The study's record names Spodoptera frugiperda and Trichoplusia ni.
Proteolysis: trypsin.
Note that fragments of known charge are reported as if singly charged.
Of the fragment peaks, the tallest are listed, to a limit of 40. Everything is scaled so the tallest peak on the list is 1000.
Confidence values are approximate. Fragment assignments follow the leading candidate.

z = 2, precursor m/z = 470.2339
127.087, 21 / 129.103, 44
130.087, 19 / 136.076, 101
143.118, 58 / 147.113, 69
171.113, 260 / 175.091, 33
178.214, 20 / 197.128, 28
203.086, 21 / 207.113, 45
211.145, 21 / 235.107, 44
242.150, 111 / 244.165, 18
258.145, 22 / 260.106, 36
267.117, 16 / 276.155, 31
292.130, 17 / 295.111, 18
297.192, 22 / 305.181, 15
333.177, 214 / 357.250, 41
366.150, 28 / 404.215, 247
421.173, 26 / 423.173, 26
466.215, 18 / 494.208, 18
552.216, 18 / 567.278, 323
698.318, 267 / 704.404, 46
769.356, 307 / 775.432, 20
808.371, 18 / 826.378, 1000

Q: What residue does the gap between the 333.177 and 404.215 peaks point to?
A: The spacing comes out at 71.038. That corresponds to alanine (A), residue mass 71.037.

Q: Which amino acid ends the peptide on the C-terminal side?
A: Lysine, i.e. K.

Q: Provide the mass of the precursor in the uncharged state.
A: The expression (m/z − 1.00728) × 2 evaluates to 938.453 Da.

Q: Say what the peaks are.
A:
- y1-H2O, 129.103
- y1-NH3, 130.087
- imm. Y, 136.076
- a2, 143.118
- y1, 147.113
- b2, 171.113
- int(AM-CO), 175.091
- int(AM), 203.086
- int(YA-CO), 207.113
- int(YA), 235.107
- b3, 242.150
- y2-H2O, 258.145
- int(GAM), 260.106
- int(MY-CO), 267.117
- y2, 276.155
- int(YAG), 292.130
- int(MY), 295.111
- y3, 333.177
- int(AMY), 366.150
- y4, 404.215
- int(YAGE), 421.173
- int(GAMY), 423.173
- y5, 567.278
- y6, 698.318
- y7, 769.356
- y8-H2O, 808.371
- y8, 826.378

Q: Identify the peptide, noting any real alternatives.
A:
* LGAMYAGEK 0.99